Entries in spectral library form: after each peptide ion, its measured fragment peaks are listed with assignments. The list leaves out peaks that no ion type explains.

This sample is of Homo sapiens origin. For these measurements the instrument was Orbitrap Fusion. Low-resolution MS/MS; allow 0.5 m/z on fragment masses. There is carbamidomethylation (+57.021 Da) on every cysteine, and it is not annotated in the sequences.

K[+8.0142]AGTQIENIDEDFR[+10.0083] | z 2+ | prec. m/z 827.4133
185.12	14	y1
190.17	6	b2-H2O
208.15	7	b2
247.11	5	b3-H2O
314.15	8	y2-H2O
332.20	100	y2
348.18	9	b4-H2O
447.17	9	y3
494.31	5	b5
558.18	4	y4-H2O
576.27	22	y4
577.18	5	y4 isotope
579.41	8	a6
607.29	10	b6
691.34	11	y5
736.33	8	b7
804.38	9	y6
805.58	6	y6 isotope
818.55	24	parent-H2O^2
918.39	25	y7
919.33	11	y7 isotope
1029.38	6	y8-H2O
1047.39	42	y8
1048.39	21	y8 isotope
1078.50	9	b10
1160.49	32	y9
1161.45	21	y9 isotope
1271.50	10	y10-NH3
1272.43	5	y10-NH3 isotope
1288.54	16	y10
1289.46	10	y10 isotope
1322.56	16	b12
1323.54	16	b12 isotope
1389.53	6	y11
1390.58	5	y11 isotope
1446.57	24	y12
1447.57	19	y12 isotope
1517.63	18	y13
1518.61	17	y13 isotope
Confidence: 99%

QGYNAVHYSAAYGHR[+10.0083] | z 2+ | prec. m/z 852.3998
185.12	39	y1
186.07	13	b2
349.10	10	b3
379.18	17	y3
445.22	10	b4-H2O
446.07	29	b4-NH3
447.26	11	b4-NH3 isotope
516.11	11	b5-H2O
517.15	49	b5-NH3
518.25	21	b5-NH3 isotope
536.37	37	y9^2
542.18	13	y4
613.19	12	y5
621.24	17	y11^2
684.47	13	y6
771.38	50	y7
772.28	24	y7 isotope
788.32	34	y14^2
916.42	16	b8-NH3 or y8-H2O
934.38	76	y8
935.37	35	y8 isotope
1071.48	100	y9
1072.49	62	y9 isotope
1170.54	35	y10
1171.44	29	y10 isotope
1241.48	16	y11
1355.52	17	y12
Confidence: 99%